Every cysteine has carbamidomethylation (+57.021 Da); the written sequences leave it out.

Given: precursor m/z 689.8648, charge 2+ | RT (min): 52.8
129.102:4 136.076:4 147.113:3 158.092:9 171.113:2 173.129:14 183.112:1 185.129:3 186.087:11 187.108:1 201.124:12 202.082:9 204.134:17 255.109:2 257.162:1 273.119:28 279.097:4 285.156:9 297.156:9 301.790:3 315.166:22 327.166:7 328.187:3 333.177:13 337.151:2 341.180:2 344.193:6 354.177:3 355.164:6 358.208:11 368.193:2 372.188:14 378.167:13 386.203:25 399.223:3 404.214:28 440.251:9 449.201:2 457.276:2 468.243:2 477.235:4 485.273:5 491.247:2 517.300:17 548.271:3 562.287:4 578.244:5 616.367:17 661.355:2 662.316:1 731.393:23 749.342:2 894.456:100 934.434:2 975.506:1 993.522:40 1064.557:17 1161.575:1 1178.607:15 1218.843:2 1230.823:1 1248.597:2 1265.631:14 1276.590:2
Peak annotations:
y1	147.113
y2	204.134
y3	333.177
y4	404.214
y5	517.300
y6	616.367
y7	731.393
y8	894.456
y9	993.522
y10	1064.557
y11	1178.607
y12	1265.631
b2	201.124
b3	315.166
b4	386.203
b5	485.273
b9	975.506
y1-H2O	129.102
y2-NH3	187.108
y11-NH3	1161.575
y12-NH3	1248.597
b2-H2O	183.112
b3-H2O	297.156
b4-H2O	368.193
b5-NH3	468.243
a2	173.129
a4	358.208
a5	457.276
internal-NA-CO	158.092
internal-AV	171.113
internal-IA	185.129
internal-NA	186.087
internal-SN	202.082
internal-SNA-H2O	255.109
internal-SNA	273.119
internal-YD	279.097
internal-NAV	285.156
internal-DVI	328.187
internal-SNAV	372.188
internal-VYD	378.167
internal-DVIA	399.223
internal-AVYD	449.201
internal-VYDV	477.235
internal-YDVI	491.247
imm Y	136.076
Leading candidate: ISNAVYDVIAEGK
ID confidence: 99%
Monoisotopic mass: 1377.7140 Da
Precursor error: +0.8 ppm
Bonds covered: 12 of 12
Source protein: Isocitrate dehydrogenase [NAD] subunit 1, mitochondrial (SMACR_01458, A0A8S8ZN47)
Location: 346-358

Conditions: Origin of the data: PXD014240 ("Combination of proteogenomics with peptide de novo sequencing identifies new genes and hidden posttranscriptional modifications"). Organism(s): Sordaria macrospora. The sample: strain: R19027 (wild type); genotype: wild type; genome: PRJNA391581; material: mycelium; time: 7 days; medium: BMM liquid medium; method: trypsin digestion, pH 8. Proteins were subjected to digestion with trypsin.